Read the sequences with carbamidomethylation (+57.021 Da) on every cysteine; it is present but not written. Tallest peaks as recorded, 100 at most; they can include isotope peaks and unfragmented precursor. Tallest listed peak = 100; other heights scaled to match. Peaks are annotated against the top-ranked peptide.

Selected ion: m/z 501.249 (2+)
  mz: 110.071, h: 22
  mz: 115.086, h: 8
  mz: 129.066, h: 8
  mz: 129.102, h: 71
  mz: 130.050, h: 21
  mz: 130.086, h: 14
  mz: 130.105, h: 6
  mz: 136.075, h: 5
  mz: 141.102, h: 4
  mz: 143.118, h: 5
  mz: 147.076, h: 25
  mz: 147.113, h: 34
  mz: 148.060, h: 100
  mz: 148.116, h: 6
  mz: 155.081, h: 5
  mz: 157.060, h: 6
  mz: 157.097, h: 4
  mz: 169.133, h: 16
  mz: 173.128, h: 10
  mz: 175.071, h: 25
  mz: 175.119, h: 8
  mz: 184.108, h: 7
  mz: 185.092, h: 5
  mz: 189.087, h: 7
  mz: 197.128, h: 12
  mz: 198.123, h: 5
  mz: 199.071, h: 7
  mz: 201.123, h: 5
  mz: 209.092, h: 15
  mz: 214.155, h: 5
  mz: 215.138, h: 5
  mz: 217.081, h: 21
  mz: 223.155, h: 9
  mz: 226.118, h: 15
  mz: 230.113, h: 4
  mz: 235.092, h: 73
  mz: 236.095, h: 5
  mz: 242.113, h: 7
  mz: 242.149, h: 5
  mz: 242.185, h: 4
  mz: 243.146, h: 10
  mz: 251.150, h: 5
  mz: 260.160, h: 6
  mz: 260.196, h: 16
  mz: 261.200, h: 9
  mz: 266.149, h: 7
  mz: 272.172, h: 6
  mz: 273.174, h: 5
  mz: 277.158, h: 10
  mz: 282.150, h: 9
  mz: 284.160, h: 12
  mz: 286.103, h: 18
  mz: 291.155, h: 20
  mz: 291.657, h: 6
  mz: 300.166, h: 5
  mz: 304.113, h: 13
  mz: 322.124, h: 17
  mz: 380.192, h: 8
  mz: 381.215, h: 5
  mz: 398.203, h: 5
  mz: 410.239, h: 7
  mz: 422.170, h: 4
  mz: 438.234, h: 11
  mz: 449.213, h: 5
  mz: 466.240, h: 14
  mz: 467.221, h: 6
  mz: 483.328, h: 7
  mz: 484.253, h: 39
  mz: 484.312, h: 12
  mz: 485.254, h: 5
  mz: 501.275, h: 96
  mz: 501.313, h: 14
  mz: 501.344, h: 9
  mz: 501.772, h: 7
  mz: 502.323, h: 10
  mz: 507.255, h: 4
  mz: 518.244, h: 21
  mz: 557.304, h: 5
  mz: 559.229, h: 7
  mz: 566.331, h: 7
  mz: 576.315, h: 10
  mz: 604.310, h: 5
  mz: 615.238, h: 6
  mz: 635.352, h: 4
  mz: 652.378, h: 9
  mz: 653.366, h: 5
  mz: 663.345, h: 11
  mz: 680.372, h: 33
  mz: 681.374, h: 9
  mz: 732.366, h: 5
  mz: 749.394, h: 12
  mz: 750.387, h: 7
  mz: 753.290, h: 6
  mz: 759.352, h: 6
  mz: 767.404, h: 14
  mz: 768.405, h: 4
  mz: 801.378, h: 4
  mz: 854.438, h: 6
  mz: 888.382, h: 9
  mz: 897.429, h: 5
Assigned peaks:
130.05,y(1)-H2O
147.08,int(SS-CO)
148.06,y(1)
155.08,int(GP)
157.06,int(SS-H2O)
157.10,int(PS-CO)
169.13,int(PV-CO)
175.07,int(SS)
185.09,int(PS)
197.13,int(PV)
217.08,y(2)-H2O
226.12,b(2)-NH3
235.09,y(2)
236.10,y(2) isotope
242.11,int(GPS)
243.15,b(2)
266.15,int(SPV-H2O)
272.17,a(3)
282.15,b(6)-H2O++
284.16,int(SPV)
291.16,b(6)++
291.66,b(6)++ isotope
300.17,b(3)
304.11,y(3)-H2O
322.12,y(3)
380.19,b(4)-NH3
381.22,int(PSPV)
466.24,b(5)-H2O
467.22,b(5)-NH3
484.25,b(5)
485.25,b(5) isotope
518.24,y(5)
652.38,a(7)
663.35,b(7)-NH3
680.37,b(7)
681.37,b(7) isotope
749.39,b(8)-H2O
759.35,y(8)
767.40,b(8)
768.41,b(8) isotope
854.44,b(9)
Best hit: NKGPSPVSSE, 99%
Modifications: none
Source protein: Solute carrier family 12 member 5 (SLC12A5, A8KC65)
Location: 1071-1080
Species: Bos taurus
Neutral mass: 1000.483 Da
Peptide ends: one end was not made by the enzyme
Residues the ladder does not order: N1-K2, P4-S5

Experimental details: In terms of species, the sample is from Bos taurus. Sample details: material: rod outer segment membranes. Digestion was done with trypsin. Setup: Orbitrap Exploris 480, HCD.